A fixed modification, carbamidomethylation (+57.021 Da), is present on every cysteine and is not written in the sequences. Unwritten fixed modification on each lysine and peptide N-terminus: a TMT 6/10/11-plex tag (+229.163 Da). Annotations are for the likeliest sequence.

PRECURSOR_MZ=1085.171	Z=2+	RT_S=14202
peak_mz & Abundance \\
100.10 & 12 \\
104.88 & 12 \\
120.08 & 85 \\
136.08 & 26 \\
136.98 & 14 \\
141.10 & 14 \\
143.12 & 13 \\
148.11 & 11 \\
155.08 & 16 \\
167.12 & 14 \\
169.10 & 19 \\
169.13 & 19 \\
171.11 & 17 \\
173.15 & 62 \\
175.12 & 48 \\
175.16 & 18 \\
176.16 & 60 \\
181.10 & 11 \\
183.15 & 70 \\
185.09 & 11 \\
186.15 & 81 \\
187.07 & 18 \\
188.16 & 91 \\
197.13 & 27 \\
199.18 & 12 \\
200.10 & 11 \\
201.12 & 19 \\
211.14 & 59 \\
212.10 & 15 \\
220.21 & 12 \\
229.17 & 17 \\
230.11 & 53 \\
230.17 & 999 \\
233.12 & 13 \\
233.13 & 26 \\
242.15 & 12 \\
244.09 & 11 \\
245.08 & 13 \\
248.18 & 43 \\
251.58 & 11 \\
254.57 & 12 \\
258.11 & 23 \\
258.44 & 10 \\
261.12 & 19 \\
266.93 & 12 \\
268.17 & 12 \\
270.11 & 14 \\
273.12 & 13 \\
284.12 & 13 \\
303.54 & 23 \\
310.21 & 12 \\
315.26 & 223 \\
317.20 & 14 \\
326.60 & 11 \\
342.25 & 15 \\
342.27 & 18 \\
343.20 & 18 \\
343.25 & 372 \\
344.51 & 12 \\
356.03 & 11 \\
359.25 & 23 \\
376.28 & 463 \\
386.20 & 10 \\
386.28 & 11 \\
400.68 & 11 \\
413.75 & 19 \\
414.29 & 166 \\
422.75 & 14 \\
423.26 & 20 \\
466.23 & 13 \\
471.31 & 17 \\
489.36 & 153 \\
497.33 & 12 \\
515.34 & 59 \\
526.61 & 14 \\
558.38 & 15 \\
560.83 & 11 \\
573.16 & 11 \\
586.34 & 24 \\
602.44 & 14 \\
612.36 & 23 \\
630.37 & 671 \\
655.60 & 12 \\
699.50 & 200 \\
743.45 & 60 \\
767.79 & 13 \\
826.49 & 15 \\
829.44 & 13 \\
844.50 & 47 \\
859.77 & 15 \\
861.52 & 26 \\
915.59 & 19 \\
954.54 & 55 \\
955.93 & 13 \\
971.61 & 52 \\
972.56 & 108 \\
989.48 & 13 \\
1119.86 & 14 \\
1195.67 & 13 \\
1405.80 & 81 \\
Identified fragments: 376.28 -> y1, 489.36 -> y2, 602.44 -> y3, 699.50 -> y4, 971.61 -> y7, 343.25 -> b1, 414.29 -> b2, 515.34 -> b3, 630.37 -> b4, 743.45 -> b5, 844.50 -> b6, 972.56 -> b7, 359.25 -> y1-NH3, 497.33 -> b3-H2O, 612.36 -> b4-H2O, 826.49 -> b6-H2O, 954.54 -> b7-H2O, 315.26 -> a1, 143.12 -> internal-IG-CO, 171.11 -> internal-IG, 183.15 -> internal-PL-CO, 211.14 -> internal-PL, 212.10 -> internal-TQ-H2O, 230.11 -> internal-TQ, 242.15 -> internal-QL, 273.12 -> internal-GNT, 343.20 -> internal-ITQ, 386.20 -> internal-IGNT, 230.17 -> whole tag
ID: IATDITQLIGNTPLLK
Assignment confidence: 99%
Calculated monoisotopic mass: 2168.3186 Da
Share of listed intensity explained: 73%
Bonds covered: 12 of 15
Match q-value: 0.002
Neutral mass: 2168.327 Da
Stretches of unproven order: G10-T12

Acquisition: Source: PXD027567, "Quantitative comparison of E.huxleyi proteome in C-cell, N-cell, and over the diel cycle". The sample analysed here came from Emiliania huxleyi. The proteins had been digested by trypsin. MS instrument: Q Exactive HF | fragmentation: HCD.